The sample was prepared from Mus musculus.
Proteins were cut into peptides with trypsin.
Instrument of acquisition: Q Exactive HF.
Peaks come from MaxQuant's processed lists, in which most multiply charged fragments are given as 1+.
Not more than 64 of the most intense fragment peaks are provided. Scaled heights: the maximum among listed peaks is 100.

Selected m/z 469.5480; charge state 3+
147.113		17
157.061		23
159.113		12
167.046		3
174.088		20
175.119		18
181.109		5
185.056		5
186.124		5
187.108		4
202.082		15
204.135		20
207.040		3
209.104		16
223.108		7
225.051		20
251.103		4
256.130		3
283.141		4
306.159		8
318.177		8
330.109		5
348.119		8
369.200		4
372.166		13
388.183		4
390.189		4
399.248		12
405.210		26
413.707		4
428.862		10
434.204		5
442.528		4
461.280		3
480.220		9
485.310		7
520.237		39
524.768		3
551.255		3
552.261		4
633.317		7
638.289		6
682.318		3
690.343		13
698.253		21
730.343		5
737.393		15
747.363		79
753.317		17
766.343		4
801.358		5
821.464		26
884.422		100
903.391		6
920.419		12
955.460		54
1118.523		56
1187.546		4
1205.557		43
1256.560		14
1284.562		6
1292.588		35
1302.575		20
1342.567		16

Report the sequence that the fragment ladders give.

A neutral mass of 1405.622 Da follows from the precursor at m/z 469.5480 with charge 3+.

We read the y series from the C-terminus, starting from water plus a proton (19.018):
y1 147.113: +128.095 = K
y2 204.135: +57.022 = G
y3 318.177: +114.042 = N
y4 405.210: +87.033 = S
y5 520.237: +115.027 = D
y6 633.317: +113.080 = L/I
y7 690.343: +57.026 = G
y8 747.363: +57.020 = G
y9 884.422: +137.059 = H
y10 955.460: +71.038 = A
y11 1118.523: +163.063 = Y
y12 1205.557: +87.034 = S
y13 1292.588: +87.031 = S
The gap from the last y ion to the whole peptide (MH+) is 114.04, which corresponds to N

Peptide match NSSYAHGGLDSNGK; calc. mass 1405.622 Da. Caveat: nothing in these steps tells L from I.

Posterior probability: 99%
Assigned peaks:
  147.11 y1
  174.09 a2
  181.11 internal AH-CO
  185.06 b2-NH3
  186.12 y2-H2O
  187.11 y2-NH3
  202.08 b2
  204.14 y2
  209.10 internal AH
  223.11 internal SY-CO
  251.10 internal SY
  318.18 y3
  372.17 internal YAH
  388.18 y4-NH3
  405.21 y4
  434.20 y9-NH3^2+
  520.24 y5
  551.26 y11-NH3^2+
  633.32 y6
  638.29 y13-NH3^2+
  690.34 y7
  730.34 y8-NH3
  747.36 y8
  884.42 y9
  955.46 y10
  1118.52 y11
  1187.55 y12-H2O
  1205.56 y12
  1292.59 y13